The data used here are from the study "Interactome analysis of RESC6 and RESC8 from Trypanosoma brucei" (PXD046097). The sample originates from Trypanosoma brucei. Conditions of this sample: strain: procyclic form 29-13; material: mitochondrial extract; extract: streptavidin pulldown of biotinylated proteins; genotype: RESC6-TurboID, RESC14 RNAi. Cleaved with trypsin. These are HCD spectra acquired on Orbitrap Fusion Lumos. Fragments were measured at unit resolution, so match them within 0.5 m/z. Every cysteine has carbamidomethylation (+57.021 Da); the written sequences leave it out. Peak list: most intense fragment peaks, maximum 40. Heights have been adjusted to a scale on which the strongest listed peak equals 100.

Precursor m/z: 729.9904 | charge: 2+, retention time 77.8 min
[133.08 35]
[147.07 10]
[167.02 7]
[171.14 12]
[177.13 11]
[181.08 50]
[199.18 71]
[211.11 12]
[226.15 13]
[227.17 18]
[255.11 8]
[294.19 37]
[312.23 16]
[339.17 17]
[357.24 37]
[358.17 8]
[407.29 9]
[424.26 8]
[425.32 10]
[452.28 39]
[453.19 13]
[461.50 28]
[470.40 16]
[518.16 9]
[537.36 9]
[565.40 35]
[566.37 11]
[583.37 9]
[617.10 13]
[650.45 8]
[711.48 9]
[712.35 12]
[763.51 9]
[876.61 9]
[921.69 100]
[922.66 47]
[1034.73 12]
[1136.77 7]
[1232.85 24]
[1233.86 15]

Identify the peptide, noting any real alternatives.
ILPTIPQLIIPIK
Confidence: firm, 99%

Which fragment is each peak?
921.69 y8, 199.18 a2, 922.66 y8 isotope, 452.28 y4-H2O, 357.24 y3, 565.40 y5-H2O, 461.50 y8^2, 1232.85 y11, 227.17 b2, 470.40 y4, 1233.86 y11 isotope, 617.10 y11^2, 453.19 y4-H2O isotope, 1034.73 y9, 566.37 y5-H2O isotope, 147.07 y1, 425.32 b4, 763.51 b7, 407.29 b4-H2O, 518.16 y9^2, 876.61 b8, 583.37 y5, 358.17 y3 isotope

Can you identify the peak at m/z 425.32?
Ion b4 is the peak at m/z 425.32: the first 4 residues (ILPT), charge 1+.

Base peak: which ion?
At m/z 921.69 the ion is y8, which denotes the last 8 residues (PQLIIPIK), charge 1+.

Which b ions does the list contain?
b2, b4, b7 and b8.

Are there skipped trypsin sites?
There are none.